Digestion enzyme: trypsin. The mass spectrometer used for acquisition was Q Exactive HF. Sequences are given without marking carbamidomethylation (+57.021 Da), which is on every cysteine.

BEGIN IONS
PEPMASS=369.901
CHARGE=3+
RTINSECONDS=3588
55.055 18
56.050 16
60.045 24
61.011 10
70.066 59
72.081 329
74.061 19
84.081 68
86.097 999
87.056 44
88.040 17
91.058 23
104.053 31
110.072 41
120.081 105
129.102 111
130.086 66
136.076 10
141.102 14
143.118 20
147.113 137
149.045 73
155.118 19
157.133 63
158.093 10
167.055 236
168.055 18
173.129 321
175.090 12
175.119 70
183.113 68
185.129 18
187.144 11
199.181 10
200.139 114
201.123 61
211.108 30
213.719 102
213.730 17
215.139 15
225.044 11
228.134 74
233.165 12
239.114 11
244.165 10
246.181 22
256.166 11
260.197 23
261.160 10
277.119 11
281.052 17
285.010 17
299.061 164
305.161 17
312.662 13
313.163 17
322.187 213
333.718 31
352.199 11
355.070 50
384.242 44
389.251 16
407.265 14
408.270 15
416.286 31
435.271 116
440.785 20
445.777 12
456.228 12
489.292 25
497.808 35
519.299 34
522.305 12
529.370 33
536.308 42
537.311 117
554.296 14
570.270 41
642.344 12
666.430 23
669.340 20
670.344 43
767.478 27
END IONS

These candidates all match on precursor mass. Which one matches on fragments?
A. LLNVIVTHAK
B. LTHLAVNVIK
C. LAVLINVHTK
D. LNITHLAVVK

(D)
The b and y ions that match come to 6 for A, 6 for B, 4 for C and 13 for D.

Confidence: 0.99
Ion assignments:
72.08,imm. V
74.06,y1^2
84.08,imm. K-NH3
86.10,imm. L/I
87.06,imm. N
110.07,imm. H
129.10,y1-H2O
130.09,y1-NH3
147.11,y1
157.13,internal-LA-CO
173.13,y3^2
185.13,internal-LA
187.14,internal-IT-CO
200.14,a2
211.11,b2-NH3
215.14,internal-IT
228.13,b2
239.11,internal-TH
246.18,y2
322.19,internal-HLA
333.72,y6^2
352.20,internal-ITH
384.24,y7^2
416.29,y4
440.79,y8^2
489.29,y9-NH3^2
497.81,y9^2
529.37,y5
666.43,y6
767.48,y7